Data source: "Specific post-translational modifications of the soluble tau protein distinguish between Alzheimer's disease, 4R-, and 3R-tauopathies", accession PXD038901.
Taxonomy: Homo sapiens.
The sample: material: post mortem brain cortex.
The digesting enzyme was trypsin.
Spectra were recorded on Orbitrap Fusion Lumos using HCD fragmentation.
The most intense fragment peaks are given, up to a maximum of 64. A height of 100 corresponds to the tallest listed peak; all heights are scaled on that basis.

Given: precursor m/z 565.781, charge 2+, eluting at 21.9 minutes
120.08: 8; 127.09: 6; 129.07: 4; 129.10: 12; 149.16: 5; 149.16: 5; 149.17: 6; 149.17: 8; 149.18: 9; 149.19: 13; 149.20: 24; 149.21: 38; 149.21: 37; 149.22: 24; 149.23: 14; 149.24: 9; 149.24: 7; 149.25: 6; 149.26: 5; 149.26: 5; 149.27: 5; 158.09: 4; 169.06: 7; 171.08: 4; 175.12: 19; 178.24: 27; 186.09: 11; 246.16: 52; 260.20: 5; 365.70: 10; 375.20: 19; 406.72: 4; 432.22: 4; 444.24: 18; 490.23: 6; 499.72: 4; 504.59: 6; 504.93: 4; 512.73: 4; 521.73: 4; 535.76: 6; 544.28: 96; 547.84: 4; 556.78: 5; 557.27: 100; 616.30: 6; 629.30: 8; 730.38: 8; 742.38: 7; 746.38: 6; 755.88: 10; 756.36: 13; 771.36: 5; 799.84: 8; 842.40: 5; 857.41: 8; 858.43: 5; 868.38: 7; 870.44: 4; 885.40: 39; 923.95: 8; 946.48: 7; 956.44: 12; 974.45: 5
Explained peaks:
y1-NH3 158.09
y1 175.12
y2 246.16
y3 375.20
y7^2 444.24
y4 490.23
precursor-H2O^2 556.78
precursor-NH3^2 557.27
y5-NH3 629.30
y6-NH3 742.38
b6 756.36
a7 857.41
b7-NH3 868.38
y7-NH3 870.44
b7 885.40
b8 956.44
Peptide: (carb)-AEQLRDEAR
Posterior probability: 0.80
Lower-ranked matches: something else (0.20)